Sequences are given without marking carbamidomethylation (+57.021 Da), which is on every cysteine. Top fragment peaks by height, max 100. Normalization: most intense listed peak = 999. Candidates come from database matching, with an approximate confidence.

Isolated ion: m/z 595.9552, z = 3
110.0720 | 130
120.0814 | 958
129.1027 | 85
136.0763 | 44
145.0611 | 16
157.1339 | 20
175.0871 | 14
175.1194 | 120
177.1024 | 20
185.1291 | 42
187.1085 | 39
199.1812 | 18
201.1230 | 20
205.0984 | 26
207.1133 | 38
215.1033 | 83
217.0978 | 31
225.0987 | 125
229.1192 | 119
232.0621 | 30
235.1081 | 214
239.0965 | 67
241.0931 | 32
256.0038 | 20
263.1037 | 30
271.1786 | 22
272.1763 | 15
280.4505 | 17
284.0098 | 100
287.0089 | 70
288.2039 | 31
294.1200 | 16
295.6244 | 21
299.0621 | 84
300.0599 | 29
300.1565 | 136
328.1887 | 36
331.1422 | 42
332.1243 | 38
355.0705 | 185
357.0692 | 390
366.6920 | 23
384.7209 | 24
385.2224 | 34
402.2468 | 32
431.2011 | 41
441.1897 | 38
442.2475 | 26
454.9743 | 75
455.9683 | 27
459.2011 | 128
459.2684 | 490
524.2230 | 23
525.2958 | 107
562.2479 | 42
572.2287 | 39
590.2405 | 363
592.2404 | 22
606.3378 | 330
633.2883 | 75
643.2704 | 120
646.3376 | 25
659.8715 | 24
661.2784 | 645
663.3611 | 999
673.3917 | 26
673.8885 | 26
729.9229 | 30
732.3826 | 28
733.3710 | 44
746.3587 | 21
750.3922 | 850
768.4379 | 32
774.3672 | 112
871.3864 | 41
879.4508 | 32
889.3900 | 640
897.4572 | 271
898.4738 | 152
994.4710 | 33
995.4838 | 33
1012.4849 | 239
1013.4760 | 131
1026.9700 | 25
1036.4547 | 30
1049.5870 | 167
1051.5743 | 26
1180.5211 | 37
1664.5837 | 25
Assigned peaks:
175.1194  y1+ +R
288.2039  y2+ +L
402.2468  y3+ +N
459.2684  y4+ +G
606.3378  y5+ +F
663.3611  y6+ +G
750.3922  y7+ +S
897.4572  y8+ +F
1012.4849  y9+ +D
225.0987  b2+ +HS
459.2011  b4+ +SF
590.2405  b5+ +M
295.6244  b5++
661.2784  b6+ +A
331.1422  b6++
774.3672  b7+ +L
889.3900  b8+ +D
1036.4547  b9+ +F
562.2479  b10++ +S
1180.5211  b11+ +G
271.1786  y2-NH3+
385.2224  y3-NH3+
646.3376  y6-NH3+
732.3826  y7-H2O+
733.3710  y7-NH3+
366.6920  y7-H2O++
879.4508  y8-H2O+
994.4710  y9-H2O+
294.1200  b3-H2O+
441.1897  b4-H2O+
572.2287  b5-H2O+
643.2704  b6-H2O+
871.3864  b8-H2O+
145.0611  internal-SG
157.1339  internal-AL-CO
177.1024  internal-GF-CO
185.1291  internal-AL
201.1230  internal-LD-CO
205.0984  internal-GF
207.1133  internal-SF-CO
217.0978  internal-SF-H2O
229.1192  internal-LD
235.1081  internal-SF
263.1037  internal-DF
300.1565  internal-ALD
110.0720  imm H
120.0814  imm F
Interpretation: HSSFMALDFSGFGNLR (confidence 0.99)
Molecular formula: C80H116N22O23S; Calculated monoisotopic mass: 1784.8304 Da; Error: +7.5 ppm; Cleavages seen: 13 of 15; Species: Homo sapiens

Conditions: Source organism: Homo sapiens. Fragmentation: HCD.